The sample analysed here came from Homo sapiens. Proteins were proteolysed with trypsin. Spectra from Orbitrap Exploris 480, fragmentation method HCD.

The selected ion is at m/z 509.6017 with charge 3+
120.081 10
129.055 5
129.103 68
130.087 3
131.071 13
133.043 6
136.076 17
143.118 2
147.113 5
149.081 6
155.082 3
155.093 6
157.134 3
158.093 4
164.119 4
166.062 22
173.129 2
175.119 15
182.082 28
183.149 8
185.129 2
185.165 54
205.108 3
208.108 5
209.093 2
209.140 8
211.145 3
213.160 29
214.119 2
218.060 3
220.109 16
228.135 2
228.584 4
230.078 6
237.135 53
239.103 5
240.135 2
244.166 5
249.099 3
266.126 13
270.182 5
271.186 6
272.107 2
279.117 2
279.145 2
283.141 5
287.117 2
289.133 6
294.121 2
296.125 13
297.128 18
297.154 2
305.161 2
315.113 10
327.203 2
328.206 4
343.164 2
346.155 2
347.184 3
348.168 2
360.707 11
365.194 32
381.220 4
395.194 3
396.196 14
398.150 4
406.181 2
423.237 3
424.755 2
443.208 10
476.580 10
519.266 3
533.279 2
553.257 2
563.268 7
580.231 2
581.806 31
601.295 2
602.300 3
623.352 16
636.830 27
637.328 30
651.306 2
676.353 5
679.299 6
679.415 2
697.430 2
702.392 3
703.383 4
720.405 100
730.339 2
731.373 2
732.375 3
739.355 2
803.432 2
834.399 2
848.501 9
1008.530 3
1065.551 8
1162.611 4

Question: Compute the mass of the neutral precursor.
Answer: Take the m/z, subtract 1.00728, multiply what remains by 3, and you get 1525.783 Da.

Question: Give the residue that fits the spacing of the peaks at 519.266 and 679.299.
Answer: The observed gap, 160.033, agrees with the residue mass of cysteine (C) with carbamidomethylation, 160.031.

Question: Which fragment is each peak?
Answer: 120.081 -> Imm-F | 133.043 -> Imm-C(cam) | 155.082 -> internal-PG | 158.093 -> y1-NH3 | 175.119 -> y1 | 183.149 -> internal-PL-CO | 209.140 -> a2 | 211.145 -> internal-PL | 218.060 -> internal-GC(cam) | 237.135 -> b2 | 266.126 -> internal-HQ | 283.141 -> internal-QPG | 289.133 -> internal-C(cam)K | 305.161 -> y2-NH3 | 315.113 -> internal-PGC(cam) | 346.155 -> internal-GC(cam)K | 347.184 -> b3-H2O | 348.168 -> b3-NH3 | 360.707 -> y6^2 | 365.194 -> b3 | 395.194 -> b7-H2O^2 | 423.237 -> y3 | 424.755 -> y7^2 | 443.208 -> internal-PGC(cam)K | 476.580 -> y12^3 | 519.266 -> b5 | 533.279 -> y9^2 | 581.806 -> y10^2 | 623.352 -> y5 | 636.830 -> y11-H2O^2 | 637.328 -> y11-NH3^2 | 651.306 -> a6 | 679.299 -> b6 | 702.392 -> y6-H2O | 703.383 -> y6-NH3 | 720.405 -> y6 | 848.501 -> y7 | 1008.530 -> y8 | 1065.551 -> y9 | 1162.611 -> y10

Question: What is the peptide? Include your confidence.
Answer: VHQPGC(cam)KPLSTFR
Estimated probability: 99%